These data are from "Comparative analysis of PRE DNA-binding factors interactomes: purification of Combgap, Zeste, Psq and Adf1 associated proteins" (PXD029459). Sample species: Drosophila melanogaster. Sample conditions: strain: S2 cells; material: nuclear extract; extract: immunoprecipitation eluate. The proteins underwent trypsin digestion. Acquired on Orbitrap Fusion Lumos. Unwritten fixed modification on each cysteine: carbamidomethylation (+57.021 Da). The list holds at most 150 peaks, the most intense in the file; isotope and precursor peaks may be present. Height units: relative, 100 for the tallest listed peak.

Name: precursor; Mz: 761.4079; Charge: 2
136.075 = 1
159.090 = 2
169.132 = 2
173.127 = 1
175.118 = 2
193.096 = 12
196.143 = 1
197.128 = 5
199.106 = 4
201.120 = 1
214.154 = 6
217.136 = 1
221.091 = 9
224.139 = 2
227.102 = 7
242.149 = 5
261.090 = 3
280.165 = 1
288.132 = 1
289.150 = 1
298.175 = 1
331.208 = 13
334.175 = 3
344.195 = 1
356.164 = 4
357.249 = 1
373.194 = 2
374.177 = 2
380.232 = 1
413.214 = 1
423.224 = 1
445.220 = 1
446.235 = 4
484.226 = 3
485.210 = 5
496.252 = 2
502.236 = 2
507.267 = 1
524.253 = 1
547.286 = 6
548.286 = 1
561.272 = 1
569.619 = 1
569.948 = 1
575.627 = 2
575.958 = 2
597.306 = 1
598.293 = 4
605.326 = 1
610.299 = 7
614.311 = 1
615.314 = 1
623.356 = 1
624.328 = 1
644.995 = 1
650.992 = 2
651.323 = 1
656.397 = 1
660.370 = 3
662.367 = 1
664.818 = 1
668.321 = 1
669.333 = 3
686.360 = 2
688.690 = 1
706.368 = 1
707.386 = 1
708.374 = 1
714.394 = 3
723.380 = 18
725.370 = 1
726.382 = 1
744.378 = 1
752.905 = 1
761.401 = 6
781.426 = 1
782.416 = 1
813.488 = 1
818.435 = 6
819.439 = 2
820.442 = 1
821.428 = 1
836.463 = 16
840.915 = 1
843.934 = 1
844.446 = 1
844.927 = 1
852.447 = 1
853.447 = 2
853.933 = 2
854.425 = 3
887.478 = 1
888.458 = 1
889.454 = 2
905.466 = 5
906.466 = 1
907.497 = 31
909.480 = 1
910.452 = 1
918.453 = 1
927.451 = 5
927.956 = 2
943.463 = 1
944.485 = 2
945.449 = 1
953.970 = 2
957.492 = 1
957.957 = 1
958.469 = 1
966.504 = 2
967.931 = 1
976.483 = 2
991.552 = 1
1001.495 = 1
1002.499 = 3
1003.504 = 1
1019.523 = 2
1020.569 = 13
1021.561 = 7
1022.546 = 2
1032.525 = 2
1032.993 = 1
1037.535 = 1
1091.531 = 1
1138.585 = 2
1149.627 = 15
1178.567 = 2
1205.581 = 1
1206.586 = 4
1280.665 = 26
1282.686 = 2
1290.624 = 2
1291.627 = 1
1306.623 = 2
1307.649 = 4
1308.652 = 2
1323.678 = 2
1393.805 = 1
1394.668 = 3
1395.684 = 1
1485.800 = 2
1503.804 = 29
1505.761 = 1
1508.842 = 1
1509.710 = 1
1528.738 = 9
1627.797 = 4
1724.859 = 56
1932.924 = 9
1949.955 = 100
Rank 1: QLMELAIINGTYR, 0.99
Elemental formula: C67H112N18O20S
Theoretical neutral mass: 1520.8021 Da
Mass error: -0.6 ppm
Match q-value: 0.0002
Observed mass: 1520.801 Da
What each peak is: 136.08 = immonium Y; 175.12 = y1; 214.15 = a2; 224.14 = b2-H2O; 242.15 = b2; 356.16 = b3-NH3; 373.19 = b3; 374.18 = internal LME; 484.23 = b4-H2O; 485.21 = b4-NH3; 496.25 = y4; 502.24 = b4; 597.31 = b5-H2O; 598.29 = b5-NH3; 610.30 = y5; 669.33 = b6-NH3; 686.36 = b6; 723.38 = y6; 752.91 = parent-NH3++; 781.43 = b7-H2O; 782.42 = b7-NH3; 836.46 = y7; 907.50 = y8; 1020.57 = y9; 1149.63 = y10; 1280.67 = y11